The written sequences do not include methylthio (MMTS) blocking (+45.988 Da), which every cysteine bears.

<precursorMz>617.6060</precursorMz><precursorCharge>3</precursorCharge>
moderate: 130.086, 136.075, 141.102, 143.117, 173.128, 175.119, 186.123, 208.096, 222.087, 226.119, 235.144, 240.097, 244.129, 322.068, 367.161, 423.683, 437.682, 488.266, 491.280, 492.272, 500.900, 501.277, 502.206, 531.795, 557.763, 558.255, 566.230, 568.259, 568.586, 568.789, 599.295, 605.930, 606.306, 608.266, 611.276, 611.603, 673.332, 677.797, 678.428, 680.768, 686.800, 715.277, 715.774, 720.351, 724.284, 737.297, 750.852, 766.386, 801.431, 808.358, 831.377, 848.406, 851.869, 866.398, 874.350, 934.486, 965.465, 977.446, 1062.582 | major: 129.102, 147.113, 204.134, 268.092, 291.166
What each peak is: no ion series assigned
Best candidate: unknown

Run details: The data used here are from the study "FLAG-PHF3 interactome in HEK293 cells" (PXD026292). The sample was obtained from Homo sapiens. Sample details: strain: HEK293T; material: cells (anti-FLAG immunoprecipitate); time: 48 h after transfection. The peptides come from proteins digested with trypsin. Fragmentation was carried out by HCD, with Q Exactive as the instrument.